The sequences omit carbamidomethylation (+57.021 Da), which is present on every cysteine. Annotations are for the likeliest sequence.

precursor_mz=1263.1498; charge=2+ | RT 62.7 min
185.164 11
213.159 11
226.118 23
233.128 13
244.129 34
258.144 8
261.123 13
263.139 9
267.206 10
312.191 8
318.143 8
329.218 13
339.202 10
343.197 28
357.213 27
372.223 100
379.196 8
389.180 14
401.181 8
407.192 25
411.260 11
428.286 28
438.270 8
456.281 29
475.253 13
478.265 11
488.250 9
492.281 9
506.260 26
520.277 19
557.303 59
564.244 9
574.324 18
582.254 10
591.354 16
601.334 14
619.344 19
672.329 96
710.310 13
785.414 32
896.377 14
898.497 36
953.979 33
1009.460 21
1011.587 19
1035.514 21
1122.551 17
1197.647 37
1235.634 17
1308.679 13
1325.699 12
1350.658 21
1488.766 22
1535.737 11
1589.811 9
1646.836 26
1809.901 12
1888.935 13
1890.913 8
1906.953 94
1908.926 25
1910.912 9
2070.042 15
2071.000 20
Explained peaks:
- 372.223: y3
- 557.303: y5
- 672.329: y6
- 785.414: y7
- 898.497: y8
- 1011.587: y9
- 1197.647: y11
- 1325.699: y12
- 1488.766: y13
- 1589.811: y14
- 1646.836: y15
- 1809.901: y16
- 1906.953: y17
- 953.979: y17^2
- 1035.514: y18^2
- 213.159: b2
- 357.213: b4
- 456.281: b5
- 619.344: b6
- 258.144: y2-NH3
- 1308.679: y12-NH3
- 1888.935: y17-H2O
- 339.202: b4-H2O
- 438.270: b5-H2O
- 601.334: b6-H2O
- 185.164: a2
- 329.218: a4
- 428.286: a5
- 226.118: internal QP
- 233.128: internal YP-CO
- 244.129: internal SGV
- 261.123: internal YP
- 263.139: internal VY
- 318.143: internal PYG
- 407.192: internal SGVY
- 582.254: internal PYGTY
- 710.310: internal PYGTYQ
Suggested sequence: VLSGVYPYGTYQGEILIN[Deamidated]GQPQK [almost certain]
Modified residues: deamidation on N18
Elemental formula: C116H177N27O36
Error: +0.0 ppm
Bonds covered: 16 of 22
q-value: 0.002
From protein: Xylose import ATP-binding protein XylG (xylG, Q2RGX2)
Residues: 50-72
Taxon: Moorella thermoacetica
Measured neutral mass: 2524.285 Da
Residues whose order the peaks leave open: V1-L2, S3-G4, G13-E14, G19-Q20, P21-K23

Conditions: The analysed material came from Moorella thermoacetica ATCC 39073. Recorded for this sample: strain: ATCC 39073; material: spores; treatment: sporulation at 55 °C; medium: meat liver agar; extract: total spore protein extract. The proteins had been digested by trypsin. MS instrument: Exactive Plus | fragmentation: HCD.